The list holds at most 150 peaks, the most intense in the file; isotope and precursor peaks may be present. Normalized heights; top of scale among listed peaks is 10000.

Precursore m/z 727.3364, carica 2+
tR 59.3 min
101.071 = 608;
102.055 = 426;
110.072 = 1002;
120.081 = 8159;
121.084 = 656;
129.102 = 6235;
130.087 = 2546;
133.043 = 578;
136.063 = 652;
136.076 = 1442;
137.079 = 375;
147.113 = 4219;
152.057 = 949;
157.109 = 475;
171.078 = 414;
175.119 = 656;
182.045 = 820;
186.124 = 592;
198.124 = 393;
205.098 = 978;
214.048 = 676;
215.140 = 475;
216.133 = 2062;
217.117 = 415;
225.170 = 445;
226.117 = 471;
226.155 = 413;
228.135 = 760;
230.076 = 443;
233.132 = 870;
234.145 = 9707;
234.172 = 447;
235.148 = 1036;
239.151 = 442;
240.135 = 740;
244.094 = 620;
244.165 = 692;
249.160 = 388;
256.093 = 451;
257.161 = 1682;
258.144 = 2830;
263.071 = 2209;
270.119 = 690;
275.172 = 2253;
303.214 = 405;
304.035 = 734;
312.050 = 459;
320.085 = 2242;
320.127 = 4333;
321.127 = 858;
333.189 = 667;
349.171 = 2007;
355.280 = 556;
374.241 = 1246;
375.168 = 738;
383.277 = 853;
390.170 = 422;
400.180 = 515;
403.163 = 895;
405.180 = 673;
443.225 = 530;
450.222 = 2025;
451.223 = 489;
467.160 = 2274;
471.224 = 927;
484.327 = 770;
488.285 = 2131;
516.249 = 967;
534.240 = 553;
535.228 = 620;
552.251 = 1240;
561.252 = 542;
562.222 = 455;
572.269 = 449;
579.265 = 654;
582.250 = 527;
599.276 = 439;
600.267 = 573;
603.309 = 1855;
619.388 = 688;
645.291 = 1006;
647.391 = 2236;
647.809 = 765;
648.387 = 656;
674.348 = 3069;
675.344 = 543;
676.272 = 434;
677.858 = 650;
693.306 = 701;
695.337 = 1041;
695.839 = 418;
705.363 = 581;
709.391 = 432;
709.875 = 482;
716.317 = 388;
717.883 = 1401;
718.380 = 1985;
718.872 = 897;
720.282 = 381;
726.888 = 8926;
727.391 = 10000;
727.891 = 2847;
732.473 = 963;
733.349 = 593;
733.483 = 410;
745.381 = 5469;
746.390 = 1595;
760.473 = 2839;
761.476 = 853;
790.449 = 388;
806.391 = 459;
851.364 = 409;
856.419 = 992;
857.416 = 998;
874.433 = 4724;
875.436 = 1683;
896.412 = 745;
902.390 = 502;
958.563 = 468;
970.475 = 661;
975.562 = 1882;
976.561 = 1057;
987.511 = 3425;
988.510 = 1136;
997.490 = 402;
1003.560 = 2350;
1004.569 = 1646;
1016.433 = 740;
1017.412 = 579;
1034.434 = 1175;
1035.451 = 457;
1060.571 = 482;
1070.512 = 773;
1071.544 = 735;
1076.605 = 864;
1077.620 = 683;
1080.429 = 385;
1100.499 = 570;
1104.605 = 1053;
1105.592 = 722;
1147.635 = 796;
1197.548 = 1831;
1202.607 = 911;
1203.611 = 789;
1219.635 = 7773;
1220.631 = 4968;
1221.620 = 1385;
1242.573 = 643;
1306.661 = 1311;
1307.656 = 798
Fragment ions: 147.11 y1 +K, 275.17 y2 +Q, 374.24 y3 +V, 488.29 y4 +N, 603.31 y5 +D, 674.35 y6 +A, 745.38 y7 +A, 874.43 y8 +E, 987.51 y9 +L, 205.10 b2 +FG, 320.13 b3 +D, 467.16 b4 +M[+15.9949], 851.36 b8, 1080.43 b10 +DN, 129.10 y1-H2O, 130.09 y1-NH3, 257.16 y2-H2O, 258.14 y2-NH3, 856.42 y8-H2O, 645.29 y12-NH3 2+, 403.16 b4-CH4SO, 516.25 b5-CH4SO, 902.39 b9-CH4SO, 1016.43 b10-CH4SO, 695.34 precursor-CH4SO 2+, 390.17 internal-M[+15.9949]LE, 400.18 internal-ADNV, 101.07 imm Q, 102.06 imm E, 120.08 imm F, 121.08 imm F M+1, 321.13 b3 M+1, 695.84 precursor-CH4SO 2+ M+1, 746.39 y7 M+1, 857.42 y8-H2O M+1, 875.44 y8 M+1, 988.51 y9 M+1
Proposed sequence: FGDM[+15.9949]LEAADNVQK
Match probability: 99%
Modified residues: oxidation on M4; Molecular formula: C61H96N16O23S; Bonds covered: 11 of 12; Organism: Helicobacter cinaedi; Stretches of unproven order: F1-G2
Probable second peptide in the scan: RLITYLNETDSK (2+, m/z 726.89): 234.15 y2, 349.17 y3, 383.28 b3, 450.22 y4, 484.33 b4, 579.27 y5, 647.39 b5, 693.31 y6, 760.47 b6, 806.39 y7, 1003.56 b8, 1104.61 b9, 1219.64 b10, 1306.66 b11

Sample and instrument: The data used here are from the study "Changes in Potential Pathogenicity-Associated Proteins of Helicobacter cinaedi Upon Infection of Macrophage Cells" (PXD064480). The sample is from Helicobacter cinaedi CCUG 18818 = ATCC BAA-847. Experimental condition: strain: ATCC BAA-847. Protease: trypsin. The mass spectrometer was Q Exactive HF.